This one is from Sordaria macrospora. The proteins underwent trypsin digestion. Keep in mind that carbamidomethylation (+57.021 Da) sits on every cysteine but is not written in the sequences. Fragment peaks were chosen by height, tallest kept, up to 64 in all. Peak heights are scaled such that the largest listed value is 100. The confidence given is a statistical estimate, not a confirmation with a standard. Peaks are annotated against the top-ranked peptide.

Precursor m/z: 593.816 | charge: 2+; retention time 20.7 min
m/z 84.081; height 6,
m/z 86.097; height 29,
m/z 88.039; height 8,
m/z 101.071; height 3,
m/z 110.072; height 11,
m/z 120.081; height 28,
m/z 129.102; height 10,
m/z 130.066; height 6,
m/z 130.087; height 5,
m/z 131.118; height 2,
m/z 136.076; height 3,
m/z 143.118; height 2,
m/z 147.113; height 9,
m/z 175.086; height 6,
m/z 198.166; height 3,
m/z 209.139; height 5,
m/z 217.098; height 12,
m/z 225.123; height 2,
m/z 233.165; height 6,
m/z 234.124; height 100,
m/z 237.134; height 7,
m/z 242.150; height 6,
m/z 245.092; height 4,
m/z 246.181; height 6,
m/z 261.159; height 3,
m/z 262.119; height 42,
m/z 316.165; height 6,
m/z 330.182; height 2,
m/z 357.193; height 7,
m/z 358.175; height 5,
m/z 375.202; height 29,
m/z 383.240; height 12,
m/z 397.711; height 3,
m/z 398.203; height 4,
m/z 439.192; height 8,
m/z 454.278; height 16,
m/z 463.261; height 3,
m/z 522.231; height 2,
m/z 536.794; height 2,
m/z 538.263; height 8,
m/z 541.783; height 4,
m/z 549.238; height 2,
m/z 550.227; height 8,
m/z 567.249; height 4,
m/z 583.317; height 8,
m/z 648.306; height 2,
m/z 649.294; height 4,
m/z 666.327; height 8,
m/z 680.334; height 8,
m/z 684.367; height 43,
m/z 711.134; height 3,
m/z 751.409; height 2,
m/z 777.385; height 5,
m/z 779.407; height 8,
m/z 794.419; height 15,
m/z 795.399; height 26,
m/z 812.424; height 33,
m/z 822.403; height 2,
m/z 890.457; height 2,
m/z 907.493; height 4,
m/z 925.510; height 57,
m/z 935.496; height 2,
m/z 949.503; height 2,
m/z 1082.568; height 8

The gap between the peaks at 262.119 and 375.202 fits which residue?
The peaks are 113.083 apart, matching leucine or isoleucine (L/I) with residue mass 113.084.

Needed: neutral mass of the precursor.
A neutral mass of 1185.617 Da follows from (m/z − 1.00728) × 2.

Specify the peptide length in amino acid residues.
The peptide is 10 residues long.

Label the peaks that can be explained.
147.113 → y1
246.181 → y2
383.240 → y3
454.278 → y4
583.317 → y5
684.367 → y6
812.424 → y7
925.510 → y8
463.261 → y8 2+
536.794 → y9 2+
262.119 → b2
375.202 → b3
129.102 → y1-H2O
130.087 → y1-NH3
794.419 → y7-H2O
795.399 → y7-NH3
397.711 → y7-H2O 2+
398.203 → y7-NH3 2+
907.493 → y8-H2O
245.092 → b2-NH3
357.193 → b3-H2O
358.175 → b3-NH3
234.124 → a2
209.139 → int HV-CO
233.165 → int FL-CO
237.134 → int HV
242.150 → int LQ
261.159 → int FL
439.192 → int TEAH
84.081 → imm. K-NH3
86.097 → imm. L/I
101.071 → imm. Q
110.072 → imm. H
120.081 → imm. F

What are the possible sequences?
1. NFLQTEAHVK [99%]

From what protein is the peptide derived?
FAD/NAD(P)-binding domain-containing protein (SMACR_05687, A0A8S8ZW16), residues 99 to 108.

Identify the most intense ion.
m/z 234.124 is due to a2, that is, the first 2 residues (NF), charge 1+, minus CO.

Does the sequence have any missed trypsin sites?
It has none.

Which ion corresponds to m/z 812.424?
Identity of m/z 812.424: y7 - the last 7 residues (QTEAHVK), charge 1+.